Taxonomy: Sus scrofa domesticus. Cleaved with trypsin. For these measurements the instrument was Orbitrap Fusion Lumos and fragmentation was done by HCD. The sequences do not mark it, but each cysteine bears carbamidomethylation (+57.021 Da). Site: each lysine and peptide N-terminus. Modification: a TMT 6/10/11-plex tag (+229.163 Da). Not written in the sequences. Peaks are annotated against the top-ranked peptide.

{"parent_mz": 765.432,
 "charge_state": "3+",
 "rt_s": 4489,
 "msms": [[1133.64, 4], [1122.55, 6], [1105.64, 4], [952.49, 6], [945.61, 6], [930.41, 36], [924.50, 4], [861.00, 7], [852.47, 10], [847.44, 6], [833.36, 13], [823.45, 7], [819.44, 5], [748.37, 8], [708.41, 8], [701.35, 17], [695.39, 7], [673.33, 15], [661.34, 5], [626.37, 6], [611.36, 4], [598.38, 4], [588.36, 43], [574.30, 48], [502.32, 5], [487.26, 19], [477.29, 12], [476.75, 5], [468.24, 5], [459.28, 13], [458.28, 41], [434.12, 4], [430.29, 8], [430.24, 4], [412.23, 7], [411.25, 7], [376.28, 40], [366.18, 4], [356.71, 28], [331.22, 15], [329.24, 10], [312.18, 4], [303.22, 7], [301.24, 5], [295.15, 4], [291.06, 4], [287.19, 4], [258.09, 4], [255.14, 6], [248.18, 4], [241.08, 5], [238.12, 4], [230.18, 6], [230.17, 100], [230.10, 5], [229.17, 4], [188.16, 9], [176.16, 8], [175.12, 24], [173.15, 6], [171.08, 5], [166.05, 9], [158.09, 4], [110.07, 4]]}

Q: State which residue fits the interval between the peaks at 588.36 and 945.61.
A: Observed difference: 357.25. Matching residue: lysine (K) with a TMT 6/10/11-plex tag. Residue mass: 357.26.

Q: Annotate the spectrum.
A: cleaved tag 230.17, a1 303.22, b1 331.22, y1 376.28, b2 459.28, b3 574.30, y3 588.36, b4 661.34, b5 748.37, a6 819.44, b6 847.44, y12^2+ 861.00, y4 945.61, b9 1122.55

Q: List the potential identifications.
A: TQN(deam)SSVSTSVQKPDK [almost certain]

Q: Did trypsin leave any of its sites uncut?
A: None.